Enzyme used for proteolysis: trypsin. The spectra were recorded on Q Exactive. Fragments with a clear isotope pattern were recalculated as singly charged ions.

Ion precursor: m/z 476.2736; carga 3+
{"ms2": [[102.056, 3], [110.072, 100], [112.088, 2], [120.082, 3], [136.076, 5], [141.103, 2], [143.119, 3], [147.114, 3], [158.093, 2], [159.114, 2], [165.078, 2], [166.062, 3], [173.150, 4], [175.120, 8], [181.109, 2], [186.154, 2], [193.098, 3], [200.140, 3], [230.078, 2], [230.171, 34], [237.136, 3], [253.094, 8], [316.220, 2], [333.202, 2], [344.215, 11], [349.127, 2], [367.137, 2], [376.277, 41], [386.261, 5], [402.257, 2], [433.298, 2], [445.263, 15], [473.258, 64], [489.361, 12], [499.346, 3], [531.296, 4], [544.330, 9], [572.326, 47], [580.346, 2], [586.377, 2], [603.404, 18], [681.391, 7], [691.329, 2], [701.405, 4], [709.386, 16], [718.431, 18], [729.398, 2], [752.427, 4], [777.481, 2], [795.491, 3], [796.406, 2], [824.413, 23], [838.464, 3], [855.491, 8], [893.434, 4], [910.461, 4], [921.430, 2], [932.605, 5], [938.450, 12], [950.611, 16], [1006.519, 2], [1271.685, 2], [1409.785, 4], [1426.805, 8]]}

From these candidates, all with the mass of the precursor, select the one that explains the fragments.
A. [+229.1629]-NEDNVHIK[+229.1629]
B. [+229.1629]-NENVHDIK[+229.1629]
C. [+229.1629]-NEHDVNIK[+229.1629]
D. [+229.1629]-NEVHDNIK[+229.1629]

D fits best. Matches (b and y ions) = 5 for A, 5 for B, 7 for C and 11 for D.

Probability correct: 0.99
Fragment ions:
102.056	Imm-E
110.072	Imm-H
230.078	internal DN
230.171	whole tag
237.136	internal VH
253.094	internal HD
316.220	a1
344.215	b1
367.137	internal HDN
376.277	y1
445.263	a2
473.258	b2
489.361	y2
544.330	a3
572.326	b3
586.377	y3-NH3
603.404	y3
681.391	a4
701.405	y4-NH3
709.386	b4
718.431	y4
824.413	b5
838.464	y5-NH3
855.491	y5
910.461	a6
921.430	b6-NH3
938.450	b6
1426.805	precursor